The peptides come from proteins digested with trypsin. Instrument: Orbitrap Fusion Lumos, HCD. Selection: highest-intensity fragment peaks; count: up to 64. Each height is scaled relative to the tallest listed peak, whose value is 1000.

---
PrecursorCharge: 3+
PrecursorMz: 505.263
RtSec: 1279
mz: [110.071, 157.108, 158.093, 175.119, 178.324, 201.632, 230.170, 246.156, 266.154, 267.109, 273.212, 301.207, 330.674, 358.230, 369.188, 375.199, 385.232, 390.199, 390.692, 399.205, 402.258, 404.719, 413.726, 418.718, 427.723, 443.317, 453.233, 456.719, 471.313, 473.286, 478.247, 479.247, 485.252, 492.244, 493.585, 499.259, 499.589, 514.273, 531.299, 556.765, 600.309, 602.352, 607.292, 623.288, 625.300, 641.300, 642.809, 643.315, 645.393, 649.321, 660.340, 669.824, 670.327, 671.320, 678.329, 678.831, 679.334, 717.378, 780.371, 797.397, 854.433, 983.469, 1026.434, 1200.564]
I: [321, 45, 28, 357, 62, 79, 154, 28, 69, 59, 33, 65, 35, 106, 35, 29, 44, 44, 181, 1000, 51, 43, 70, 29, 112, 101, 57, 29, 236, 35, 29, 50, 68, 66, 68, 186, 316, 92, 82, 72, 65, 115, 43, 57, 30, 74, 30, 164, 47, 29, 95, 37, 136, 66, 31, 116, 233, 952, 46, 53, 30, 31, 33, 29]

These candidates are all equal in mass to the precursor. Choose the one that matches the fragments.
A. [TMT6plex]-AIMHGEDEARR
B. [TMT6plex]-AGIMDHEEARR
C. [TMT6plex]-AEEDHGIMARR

Option B: [TMT6plex]-AGIMDHEEARR. For the b and y ions, the match counts are 11 for A, 20 for B and 8 for C.

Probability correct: 99%
Fragment matches: 110.071 -> immonium H, 157.108 -> y1-H2O, 158.093 -> y1-NH3, 175.119 -> y1, 201.632 -> y3++, 230.170 -> tag ion, 266.154 -> y4++, 267.109 -> int(HE), 273.212 -> a1, 301.207 -> b1, 330.674 -> y5++, 358.230 -> b2, 385.232 -> y3-NH3, 390.199 -> y6-H2O++, 390.692 -> y6-NH3++, 399.205 -> y6++, 402.258 -> y3, 418.718 -> b6-H2O++, 427.723 -> b6++, 443.317 -> a3, 456.719 -> y7++, 471.313 -> b3, 492.244 -> b7++, 499.259 -> precursor-H2O+++, 499.589 -> precursor-NH3+++, 514.273 -> y4-NH3, 531.299 -> y4, 556.765 -> b8++, 602.352 -> b4, 607.292 -> y10++, 643.315 -> y5-NH3, 660.340 -> y5, 717.378 -> b5, 780.371 -> y6-NH3, 797.397 -> y6, 854.433 -> b6, 1026.434 -> y8-NH3